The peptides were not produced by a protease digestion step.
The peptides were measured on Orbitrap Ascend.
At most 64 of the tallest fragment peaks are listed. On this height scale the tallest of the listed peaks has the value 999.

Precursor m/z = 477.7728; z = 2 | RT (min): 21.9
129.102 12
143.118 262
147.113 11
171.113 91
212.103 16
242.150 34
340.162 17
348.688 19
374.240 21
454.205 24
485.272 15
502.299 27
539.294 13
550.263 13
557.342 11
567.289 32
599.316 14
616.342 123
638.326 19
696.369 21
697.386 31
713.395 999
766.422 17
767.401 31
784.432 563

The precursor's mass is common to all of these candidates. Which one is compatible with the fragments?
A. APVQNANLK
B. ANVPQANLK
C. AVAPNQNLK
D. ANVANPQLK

C

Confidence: very strong, 99%
Ion assignments: y1-H2O (129.102), a2 (143.118), y1 (147.113), b2 (171.113), int. PN (212.103), b3 (242.150), int. PNQ (340.162), y6-NH3++ (348.688), y3 (374.240), int. PNQN (454.205), y4-NH3 (485.272), y4 (502.299), int. PNQNL (567.289), y5-NH3 (599.316), y5 (616.342), y6-NH3 (696.369), y6 (713.395), y7-NH3 (767.401), y7 (784.432)